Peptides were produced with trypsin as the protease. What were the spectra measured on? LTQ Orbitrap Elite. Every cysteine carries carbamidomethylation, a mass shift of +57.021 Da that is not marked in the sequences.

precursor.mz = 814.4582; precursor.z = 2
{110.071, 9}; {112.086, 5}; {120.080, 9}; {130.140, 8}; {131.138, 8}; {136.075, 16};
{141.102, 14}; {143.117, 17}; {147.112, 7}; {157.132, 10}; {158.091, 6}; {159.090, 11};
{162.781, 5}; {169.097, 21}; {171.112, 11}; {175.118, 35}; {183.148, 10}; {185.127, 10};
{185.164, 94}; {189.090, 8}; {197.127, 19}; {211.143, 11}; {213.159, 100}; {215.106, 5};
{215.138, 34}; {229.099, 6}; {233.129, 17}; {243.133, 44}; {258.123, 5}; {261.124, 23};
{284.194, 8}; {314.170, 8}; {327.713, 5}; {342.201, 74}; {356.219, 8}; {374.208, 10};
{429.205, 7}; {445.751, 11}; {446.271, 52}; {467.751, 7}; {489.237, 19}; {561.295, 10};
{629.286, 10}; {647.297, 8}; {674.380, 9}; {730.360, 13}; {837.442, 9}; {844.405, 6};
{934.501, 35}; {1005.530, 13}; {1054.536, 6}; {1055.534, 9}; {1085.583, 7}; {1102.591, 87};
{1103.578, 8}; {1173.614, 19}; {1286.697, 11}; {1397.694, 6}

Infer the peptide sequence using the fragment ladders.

The precursor at m/z 814.4582 with charge 2+ has a neutral mass of 1626.902 Da.

The y ions, taken from the C-terminus, build up from water plus a proton (19.018):
y1 175.118: +156.100 = R
y 446.271: +271.153 = a gap that this step does not resolve
y 561.295: +115.024 = D
y 674.380: +113.085 = L/I
y 837.442: +163.062 = Y
y 934.501: +97.059 = P
y 1005.530: +71.029 = A
y 1102.591: +97.061 = P
y 1173.614: +71.023 = A
y 1286.697: +113.083 = L/I
What is left from the last y ion to MH+: 341.21 = a gap that this step does not resolve

b series | from N-terminus | start H+ (1.007):
b2 213.159: +212.152 = a gap that may be L/I + V (this step gives no order)
b3 342.201: +129.042 = E

The steps fix [gap 212.152]ELAPAPYLD[gap 271.153]R, where a mass stands for residues that they leave open. Mass does not tell L from I, so L stands for either.

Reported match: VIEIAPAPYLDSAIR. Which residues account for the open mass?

VI weighs 212.152, for the gap of 212.152.
SAI weighs 271.153, for the gap of 271.153.
The whole peptide comes to 1626.898 Da, against 1626.902 measured.

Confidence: 0.99
Matched peaks: 112.09 is imm. R-NH3; 136.08 is imm. Y; 141.10 is internal-AP-CO; 157.13 is internal-IA-CO; 158.09 is y1-NH3; 169.10 is internal-AP; 175.12 is y1; 185.13 is internal-IA; 185.16 is a2; 213.16 is b2; 215.14 is internal-IE-CO; 233.13 is internal-PY-CO; 243.13 is internal-IE; 261.12 is internal-PY; 314.17 is internal-EIA; 342.20 is b3; 356.22 is internal-IEI; 374.21 is internal-PYL; 446.27 is y4; 467.75 is y8^2+; 561.30 is y5; 647.30 is internal-PYLDSA; 674.38 is y6; 837.44 is y7; 934.50 is y8; 1005.53 is y9; 1102.59 is y10; 1173.61 is y11; 1286.70 is y12